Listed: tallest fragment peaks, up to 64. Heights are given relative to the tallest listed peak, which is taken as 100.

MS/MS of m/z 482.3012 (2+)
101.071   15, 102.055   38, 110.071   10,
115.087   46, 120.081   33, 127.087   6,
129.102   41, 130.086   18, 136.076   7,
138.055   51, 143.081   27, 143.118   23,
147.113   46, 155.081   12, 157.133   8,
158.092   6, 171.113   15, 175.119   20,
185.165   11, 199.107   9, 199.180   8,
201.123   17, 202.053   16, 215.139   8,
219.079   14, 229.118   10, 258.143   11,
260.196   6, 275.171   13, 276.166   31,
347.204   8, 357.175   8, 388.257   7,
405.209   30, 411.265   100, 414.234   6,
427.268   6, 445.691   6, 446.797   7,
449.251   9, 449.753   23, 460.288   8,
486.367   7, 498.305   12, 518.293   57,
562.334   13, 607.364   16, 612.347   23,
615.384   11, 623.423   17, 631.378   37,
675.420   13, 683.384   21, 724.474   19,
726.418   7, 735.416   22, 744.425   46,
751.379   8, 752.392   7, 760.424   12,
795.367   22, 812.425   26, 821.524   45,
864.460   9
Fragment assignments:
147.113 → y1 +K
260.196 → y2 +L
486.367 → y4 +IL
623.423 → y5 +H
724.474 → y6 +T
821.524 → y7 +P
411.265 → y7 2+
143.081 → b2 +AA
129.102 → y1-H2O
130.086 → y1-NH3
115.087 → a2
449.251 → int. PTHI
562.334 → int. PTHIL
675.420 → int. PTHILL
110.071 → imm H
Hits:
1. AAPTHILLK (moderate, 70%)
2. AAPTHLLLK (very low, 25%)
Measured neutral mass: 962.588 Da

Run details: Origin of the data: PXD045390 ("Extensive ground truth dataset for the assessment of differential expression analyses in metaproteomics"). Enzymatic digestion was performed using trypsin. Setup: Orbitrap Exploris 480, HCD.